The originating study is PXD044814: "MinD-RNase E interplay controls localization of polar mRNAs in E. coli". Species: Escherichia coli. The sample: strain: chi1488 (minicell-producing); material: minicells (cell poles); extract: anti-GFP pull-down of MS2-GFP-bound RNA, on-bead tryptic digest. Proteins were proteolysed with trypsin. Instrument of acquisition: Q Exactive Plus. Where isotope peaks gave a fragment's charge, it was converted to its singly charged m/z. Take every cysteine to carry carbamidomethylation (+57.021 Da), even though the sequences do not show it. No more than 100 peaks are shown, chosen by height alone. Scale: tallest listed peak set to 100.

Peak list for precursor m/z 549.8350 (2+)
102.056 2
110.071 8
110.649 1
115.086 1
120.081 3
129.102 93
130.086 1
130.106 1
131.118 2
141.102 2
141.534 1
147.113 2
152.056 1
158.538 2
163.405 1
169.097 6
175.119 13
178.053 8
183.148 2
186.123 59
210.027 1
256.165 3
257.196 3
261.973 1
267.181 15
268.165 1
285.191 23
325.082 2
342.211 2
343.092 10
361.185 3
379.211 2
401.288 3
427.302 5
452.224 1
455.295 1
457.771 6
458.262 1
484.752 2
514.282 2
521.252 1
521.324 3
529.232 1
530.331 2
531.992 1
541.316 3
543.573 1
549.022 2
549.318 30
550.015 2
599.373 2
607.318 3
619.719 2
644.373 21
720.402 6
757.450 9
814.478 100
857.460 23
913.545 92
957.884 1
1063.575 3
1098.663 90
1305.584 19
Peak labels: 175.119: y(1); 401.288: y(3); 530.331: y(4); 644.373: y(5); 757.450: y(6); 814.478: y(7); 913.545: y(8); 521.324: y(9)(2+); 186.123: b(2); 285.191: b(3); 342.211: b(4); 455.295: b(5); 169.097: b(2)-NH3; 267.181: b(3)-H2O; 268.165: b(3)-NH3; 257.196: a(3); 427.302: a(5); 541.316: precursor-NH3(2+); 1098.663: precursor; 102.056: Imm-E
What it could be:
1) GKVGINELLR [high, 99%]
Calculated mass: 1097.6557 Da
Precursor error: -0.2 ppm
Share of listed intensity explained: 64%
Bond coverage: 8 of 9
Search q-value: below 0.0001